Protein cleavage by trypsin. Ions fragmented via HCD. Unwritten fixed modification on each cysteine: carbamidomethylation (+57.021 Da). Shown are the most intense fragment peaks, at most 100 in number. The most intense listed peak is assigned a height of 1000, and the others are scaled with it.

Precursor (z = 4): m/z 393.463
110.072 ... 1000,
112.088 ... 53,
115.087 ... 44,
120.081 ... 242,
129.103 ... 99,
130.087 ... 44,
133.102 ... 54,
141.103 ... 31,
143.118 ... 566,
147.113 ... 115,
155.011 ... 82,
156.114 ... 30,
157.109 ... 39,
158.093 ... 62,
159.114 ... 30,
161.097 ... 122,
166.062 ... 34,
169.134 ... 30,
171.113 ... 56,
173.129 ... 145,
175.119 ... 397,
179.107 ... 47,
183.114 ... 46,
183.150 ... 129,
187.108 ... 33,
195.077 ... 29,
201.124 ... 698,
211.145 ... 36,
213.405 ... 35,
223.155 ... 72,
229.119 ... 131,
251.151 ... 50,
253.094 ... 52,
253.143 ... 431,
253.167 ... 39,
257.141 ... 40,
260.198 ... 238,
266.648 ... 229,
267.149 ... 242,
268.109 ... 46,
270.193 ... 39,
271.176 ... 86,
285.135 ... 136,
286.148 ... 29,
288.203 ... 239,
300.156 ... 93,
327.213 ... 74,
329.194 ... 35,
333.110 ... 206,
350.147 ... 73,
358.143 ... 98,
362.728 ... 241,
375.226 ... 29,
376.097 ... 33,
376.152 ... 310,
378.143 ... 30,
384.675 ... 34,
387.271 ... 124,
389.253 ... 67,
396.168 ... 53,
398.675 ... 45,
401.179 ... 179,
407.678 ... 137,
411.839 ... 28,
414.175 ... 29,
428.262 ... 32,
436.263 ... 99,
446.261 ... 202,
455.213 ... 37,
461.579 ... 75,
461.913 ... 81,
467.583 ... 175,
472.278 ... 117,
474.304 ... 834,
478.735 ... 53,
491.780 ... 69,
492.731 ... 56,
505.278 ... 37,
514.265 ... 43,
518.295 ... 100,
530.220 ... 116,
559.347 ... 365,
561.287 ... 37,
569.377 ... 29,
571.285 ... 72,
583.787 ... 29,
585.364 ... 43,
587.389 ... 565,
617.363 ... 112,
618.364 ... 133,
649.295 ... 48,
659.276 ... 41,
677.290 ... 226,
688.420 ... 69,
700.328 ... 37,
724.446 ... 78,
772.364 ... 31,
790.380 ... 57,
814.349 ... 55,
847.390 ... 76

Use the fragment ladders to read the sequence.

Precursor at m/z 393.463 and 4+, hence neutral mass 1569.823 Da.

y series, reading in from the C-terminus, initial value water plus a proton (19.018):
y1 175.119: +156.101 = R
y2 288.203: +113.084 = L/I
y3 387.271: +99.068 = V
y4 474.304: +87.033 = S
y5 587.389: +113.085 = L/I
y6 724.446: +137.057 = H
From the final y ion to the full peptide (MH+): 846.38 = an unread stretch

Reading the b ions from the N-terminus, with a proton (1.007) as the start:
b2 171.113: +170.106 = a gap that could be A + V, or G + L/I
b3 327.213: +156.100 = R
b5 571.285: +244.072 = a gap that could be D + E, or M(+15.99) + P
b6 700.328: +129.043 = E
b7 847.390: +147.062 = F

The steps fix <170.106>R<244.072>EFHLSVLR, where a mass stands for residues that they leave open. Mass does not tell L from I, so L stands for either.

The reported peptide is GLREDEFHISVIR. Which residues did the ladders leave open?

The gap of 170.106 is GL, calculated 170.106.
The gap of 244.072 is ED, calculated 244.070.
The whole peptide comes to 1569.826 Da, against 1569.823 measured.

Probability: 99%
Peaks accounted for: imm(H) 110.072; y4 474.304; int(IS) 201.124; a2 143.118; y5 587.389; y1 175.119; imm(F) 120.081; y6^2 362.728; y2 288.203; int(RED) 401.179; y11^3 467.583; int(IS-28) 173.129; int(FH) 285.135; y3 387.271; int(REDE) 530.220; y7^2 436.263; y2-17 271.176; y6 724.446; b7 847.390; b3 327.213; int(HI-28) 223.155; b5 571.285; y8-18^2 491.780; y1-17 158.093; b2 171.113; b8^2 492.731; imm(R-17) 112.088; int(EFH-18) 396.168; int(HI) 251.151; int(IS-18) 183.114; int(LRED) 514.265; int(FH-28) 257.141; y2-18 270.193; y1-18 157.109; y12^3 505.278; b6 700.328; int(SV) 187.108; int(SV-28) 159.114; y5-18 569.377; b10-18^2 583.787; b5^2 286.148; int(EFH) 414.175